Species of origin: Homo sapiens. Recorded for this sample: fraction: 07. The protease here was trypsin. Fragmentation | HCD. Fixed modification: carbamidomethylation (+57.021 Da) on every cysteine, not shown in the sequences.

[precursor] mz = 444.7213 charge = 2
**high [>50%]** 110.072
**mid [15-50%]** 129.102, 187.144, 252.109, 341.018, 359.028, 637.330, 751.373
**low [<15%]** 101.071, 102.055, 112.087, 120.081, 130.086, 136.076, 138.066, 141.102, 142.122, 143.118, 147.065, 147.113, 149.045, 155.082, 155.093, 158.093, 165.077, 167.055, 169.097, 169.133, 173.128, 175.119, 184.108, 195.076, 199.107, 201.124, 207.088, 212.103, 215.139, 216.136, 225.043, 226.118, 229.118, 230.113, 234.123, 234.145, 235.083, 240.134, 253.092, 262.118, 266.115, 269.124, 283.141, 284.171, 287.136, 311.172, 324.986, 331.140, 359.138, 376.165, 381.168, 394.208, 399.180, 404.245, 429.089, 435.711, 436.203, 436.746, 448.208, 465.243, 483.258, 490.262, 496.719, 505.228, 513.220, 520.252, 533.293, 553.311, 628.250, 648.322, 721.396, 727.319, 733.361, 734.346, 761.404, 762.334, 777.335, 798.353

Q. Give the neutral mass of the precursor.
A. Taking the proton mass 1.00728 off the m/z and then multiplying by 2 gives 887.428 Da.

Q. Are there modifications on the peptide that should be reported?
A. No, nothing to report.

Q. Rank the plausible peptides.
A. HNFSVER
How sure: 90%

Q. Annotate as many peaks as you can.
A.
m/z 175.119: y1
m/z 490.262: y4
m/z 637.330: y5
m/z 751.373: y6
m/z 252.109: b2
m/z 399.180: b3
m/z 158.093: y1-NH3
m/z 287.136: y2-NH3
m/z 733.361: y6-H2O
m/z 734.346: y6-NH3
m/z 235.083: b2-NH3
m/z 381.168: b3-H2O
m/z 435.711: precursor-H2O^2+
m/z 436.203: precursor-NH3^2+
m/z 201.124: internal VE-CO
m/z 229.118: internal VE
m/z 234.123: internal NF-CO
m/z 262.118: internal NF
m/z 102.055: imm(E)
m/z 110.072: imm(H)
m/z 112.087: imm(R-NH3)
m/z 120.081: imm(F)

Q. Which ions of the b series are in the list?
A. b2 and b3.

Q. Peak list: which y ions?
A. y1, y4, y5 and y6.

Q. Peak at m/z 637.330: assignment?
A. The signal at m/z 637.330 corresponds to y5, namely the last 5 residues (FSVER), charge 1+.

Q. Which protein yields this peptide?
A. Tandem C2 domains nuclear protein (TC2N, Q8N9U0), residues 21 to 27.